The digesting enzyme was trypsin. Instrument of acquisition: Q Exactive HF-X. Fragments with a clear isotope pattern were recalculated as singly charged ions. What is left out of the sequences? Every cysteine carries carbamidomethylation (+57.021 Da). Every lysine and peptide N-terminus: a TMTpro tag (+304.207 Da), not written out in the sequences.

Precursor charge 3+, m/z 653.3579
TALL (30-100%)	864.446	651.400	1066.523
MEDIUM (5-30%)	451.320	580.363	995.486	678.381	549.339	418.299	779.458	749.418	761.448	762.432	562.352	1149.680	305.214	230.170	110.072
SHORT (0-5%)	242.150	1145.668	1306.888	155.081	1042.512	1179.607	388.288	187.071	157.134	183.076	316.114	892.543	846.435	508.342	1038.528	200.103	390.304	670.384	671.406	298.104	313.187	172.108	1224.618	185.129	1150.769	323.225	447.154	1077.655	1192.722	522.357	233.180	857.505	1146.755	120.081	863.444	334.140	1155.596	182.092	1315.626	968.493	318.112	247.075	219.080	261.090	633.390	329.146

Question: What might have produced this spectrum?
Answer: LMEADMAIQAEK
Estimated confidence: very strong, 99%
Runners-up: none

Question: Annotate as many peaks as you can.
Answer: 157.134 is AI-CO internal, 172.108 is QA-CO internal, 185.129 is AI internal, 187.071 is AD internal, 200.103 is QA internal, 219.080 is DM-CO internal, 242.150 is IQ internal, 247.075 is DM internal, 261.090 is ME internal, 298.104 is EAD-H2O internal, 305.214 is intact tag, 313.187 is AIQ internal, 316.114 is EAD internal, 318.112 is ADM internal, 329.146 is QAE internal, 390.304 is a1, 418.299 is b1, 447.154 is MEAD internal, 451.320 is y1, 549.339 is b2, 562.352 is y2-H2O, 580.363 is y2, 633.390 is y3-H2O, 651.400 is y3, 678.381 is b3, 749.418 is b4, 761.448 is y4-H2O, 762.432 is y4-NH3, 779.458 is y4, 846.435 is b5-H2O, 864.446 is b5, 892.543 is y5, 995.486 is b6, 1038.528 is a7, 1066.523 is b7, 1179.607 is b8

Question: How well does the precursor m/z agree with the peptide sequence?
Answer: The computed m/z is 653.3576; the error is therefore +0.5 ppm.

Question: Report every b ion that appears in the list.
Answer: b1, b2, b3, b4, b5, b6, b7 and b8.